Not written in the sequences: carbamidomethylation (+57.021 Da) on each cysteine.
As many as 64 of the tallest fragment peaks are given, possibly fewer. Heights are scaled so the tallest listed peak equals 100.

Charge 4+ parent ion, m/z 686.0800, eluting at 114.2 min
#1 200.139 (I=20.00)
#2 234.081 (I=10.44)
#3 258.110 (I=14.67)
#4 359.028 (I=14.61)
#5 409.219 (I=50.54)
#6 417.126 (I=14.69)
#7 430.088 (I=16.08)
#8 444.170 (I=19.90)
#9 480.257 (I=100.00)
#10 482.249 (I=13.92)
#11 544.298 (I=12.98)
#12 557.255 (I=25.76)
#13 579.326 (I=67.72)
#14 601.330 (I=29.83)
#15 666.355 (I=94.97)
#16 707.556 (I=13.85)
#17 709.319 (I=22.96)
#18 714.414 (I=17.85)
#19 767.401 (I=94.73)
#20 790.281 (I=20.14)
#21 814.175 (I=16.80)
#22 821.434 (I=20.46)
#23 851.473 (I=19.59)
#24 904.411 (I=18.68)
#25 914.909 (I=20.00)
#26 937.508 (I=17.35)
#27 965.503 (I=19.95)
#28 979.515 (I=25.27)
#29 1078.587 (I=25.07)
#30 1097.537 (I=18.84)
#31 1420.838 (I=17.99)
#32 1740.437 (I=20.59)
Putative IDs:
1. ADQELLMYSHDN[+0.9840]IICGITSVAFSR, probability 0.60
2. ADQELLMYSHDNIICGITSVAFSR at M+1, probability 0.30
The extra dalton could be deamidation or an isotope peak.
From protein: Guanine nucleotide-binding protein G(I)/G(S)/G(T) subunit beta-2 (GNB2, P62879)
Protein positions: 257-280
Protein's organism: Homo sapiens
Neutral mass: 2740.291 Da
Assignments (top candidate):
QE internal: 258.110
y3: 409.219
b4: 444.170
y4: 480.257
b5: 557.255
y5: 579.326
y6: 666.355
y7: 767.401
y9: 937.508
y10: 1097.537

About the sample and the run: The sample comes from Homo sapiens. Experimental condition: material: cultured cells; fraction: HILIC fraction 12. Digestion protease: trypsin. Acquired with HCD fragmentation.